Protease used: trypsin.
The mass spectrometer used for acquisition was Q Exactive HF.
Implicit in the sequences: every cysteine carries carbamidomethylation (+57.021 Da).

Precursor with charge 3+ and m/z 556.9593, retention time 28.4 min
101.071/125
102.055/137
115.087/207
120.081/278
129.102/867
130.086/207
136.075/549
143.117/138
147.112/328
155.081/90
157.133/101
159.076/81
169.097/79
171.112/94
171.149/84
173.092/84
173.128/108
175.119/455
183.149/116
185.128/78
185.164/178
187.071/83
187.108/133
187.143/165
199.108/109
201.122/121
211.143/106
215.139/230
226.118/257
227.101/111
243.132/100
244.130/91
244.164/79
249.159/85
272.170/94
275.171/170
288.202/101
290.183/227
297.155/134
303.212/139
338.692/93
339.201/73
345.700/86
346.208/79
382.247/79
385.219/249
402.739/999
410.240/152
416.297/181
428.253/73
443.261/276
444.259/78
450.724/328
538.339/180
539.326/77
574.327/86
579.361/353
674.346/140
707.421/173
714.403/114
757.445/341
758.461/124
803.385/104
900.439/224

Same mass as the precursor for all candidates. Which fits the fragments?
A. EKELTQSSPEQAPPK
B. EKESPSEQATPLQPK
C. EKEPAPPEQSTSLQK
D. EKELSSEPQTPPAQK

D, EKELSSEPQTPPAQK.

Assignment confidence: 0.90
Fragment matches: y1-H2O (129.10), y1 (147.11), b8++ (450.72), y4 (443.26), y7++ (385.22), b8 (900.44), y1-NH3 (130.09), y2 (275.17), b6 (674.35), a1 (102.06), imm Q (101.07), b7 (803.39), y3 (346.21)